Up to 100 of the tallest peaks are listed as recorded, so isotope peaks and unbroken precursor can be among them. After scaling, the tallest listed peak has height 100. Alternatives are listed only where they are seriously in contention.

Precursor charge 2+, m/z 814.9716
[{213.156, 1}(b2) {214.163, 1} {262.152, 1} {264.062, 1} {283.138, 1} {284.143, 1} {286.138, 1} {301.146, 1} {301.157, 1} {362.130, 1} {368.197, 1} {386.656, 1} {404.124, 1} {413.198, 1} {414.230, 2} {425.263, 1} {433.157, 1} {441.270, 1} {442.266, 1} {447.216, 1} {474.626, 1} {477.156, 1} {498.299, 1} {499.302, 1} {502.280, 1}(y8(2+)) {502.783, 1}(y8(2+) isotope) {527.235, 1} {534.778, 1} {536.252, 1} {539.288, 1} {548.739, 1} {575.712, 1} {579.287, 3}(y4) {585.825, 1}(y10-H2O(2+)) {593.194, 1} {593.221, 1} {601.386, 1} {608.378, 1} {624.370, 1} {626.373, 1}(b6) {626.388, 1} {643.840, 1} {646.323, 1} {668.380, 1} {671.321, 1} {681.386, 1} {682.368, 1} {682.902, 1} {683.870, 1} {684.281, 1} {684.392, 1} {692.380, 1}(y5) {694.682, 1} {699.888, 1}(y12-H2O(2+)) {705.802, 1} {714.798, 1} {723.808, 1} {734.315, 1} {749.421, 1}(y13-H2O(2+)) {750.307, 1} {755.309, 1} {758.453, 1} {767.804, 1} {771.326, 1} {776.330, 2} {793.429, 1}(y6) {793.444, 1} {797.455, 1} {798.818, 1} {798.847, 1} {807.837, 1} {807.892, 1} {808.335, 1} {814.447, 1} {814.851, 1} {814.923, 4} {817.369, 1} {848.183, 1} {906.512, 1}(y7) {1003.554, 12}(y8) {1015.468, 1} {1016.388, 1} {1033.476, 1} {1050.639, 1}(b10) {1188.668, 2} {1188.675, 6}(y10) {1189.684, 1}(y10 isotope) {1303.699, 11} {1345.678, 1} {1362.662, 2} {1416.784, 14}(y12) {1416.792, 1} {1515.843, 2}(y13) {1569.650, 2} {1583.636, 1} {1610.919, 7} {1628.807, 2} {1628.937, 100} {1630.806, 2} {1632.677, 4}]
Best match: LVNNGKPITIFQER
Chance of being right: 90%
Modifications: none
Formula: C73H121N21O21
Matched intensity: 19%
Protein match: Glyceraldehyde-3-phosphate dehydrogenase (Mir100hgl, M0R660)
Position in protein: 94-107
Precursor neutral mass: 1627.929 Da

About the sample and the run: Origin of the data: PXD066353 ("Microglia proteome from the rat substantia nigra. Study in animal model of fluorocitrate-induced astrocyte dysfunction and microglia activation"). Species: Rattus norvegicus. Sample details: material: microglia sorted from substantia nigra; extract: tryptic peptides (SP3). Digest: trypsin. The instrument used was timsTOF Pro 2.